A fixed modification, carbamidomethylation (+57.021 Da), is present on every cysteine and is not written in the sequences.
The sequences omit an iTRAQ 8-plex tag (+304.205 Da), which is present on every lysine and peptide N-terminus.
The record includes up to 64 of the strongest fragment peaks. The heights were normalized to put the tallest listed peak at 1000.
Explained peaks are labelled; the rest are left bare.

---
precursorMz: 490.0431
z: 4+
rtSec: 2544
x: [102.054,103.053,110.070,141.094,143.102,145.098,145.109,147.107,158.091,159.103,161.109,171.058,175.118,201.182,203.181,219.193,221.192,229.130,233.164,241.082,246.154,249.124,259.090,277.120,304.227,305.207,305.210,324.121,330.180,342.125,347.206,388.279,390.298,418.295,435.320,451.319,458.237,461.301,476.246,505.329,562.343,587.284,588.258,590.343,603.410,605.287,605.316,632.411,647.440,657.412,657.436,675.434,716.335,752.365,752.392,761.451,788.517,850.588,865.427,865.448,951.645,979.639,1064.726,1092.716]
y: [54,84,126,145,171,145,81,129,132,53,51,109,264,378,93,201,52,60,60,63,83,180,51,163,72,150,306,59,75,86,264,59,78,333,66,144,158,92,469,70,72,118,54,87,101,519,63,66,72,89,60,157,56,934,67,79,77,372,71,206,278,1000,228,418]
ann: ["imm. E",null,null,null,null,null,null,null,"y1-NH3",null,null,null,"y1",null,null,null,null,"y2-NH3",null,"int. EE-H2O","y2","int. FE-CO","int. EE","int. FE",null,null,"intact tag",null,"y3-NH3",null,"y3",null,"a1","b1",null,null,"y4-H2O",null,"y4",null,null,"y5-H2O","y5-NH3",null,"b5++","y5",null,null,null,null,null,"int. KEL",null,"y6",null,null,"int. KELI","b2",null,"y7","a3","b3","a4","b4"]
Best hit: LKELIFEETAR [confident]
Calculated monoisotopic mass: 1956.1505 Da
Error: -3.7 ppm
Share of listed intensity explained: 68%
From protein: Mitogen-activated protein kinase 1 (Mapk1, P63085)
Stretches of unproven order: none

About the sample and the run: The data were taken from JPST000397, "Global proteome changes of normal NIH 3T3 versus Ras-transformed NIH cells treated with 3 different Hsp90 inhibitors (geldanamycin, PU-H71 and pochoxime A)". The sample was obtained from Mus musculus. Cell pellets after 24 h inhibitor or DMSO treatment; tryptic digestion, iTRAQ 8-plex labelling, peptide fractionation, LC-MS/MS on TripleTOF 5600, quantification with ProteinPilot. Conditions of this sample: material: cultured fibroblast cells; time: 24 h treatment; medium: DMEM with 10% fetal bovine serum; mixed in run: normal NIH-3T3 and Ras-transformed NIH-3T3 cells treated with vehicle (DMSO), geldanamycin, PU-H71 or pochoxime A. Digestion protease: trypsin. Acquisition was done on TripleTOF 5600.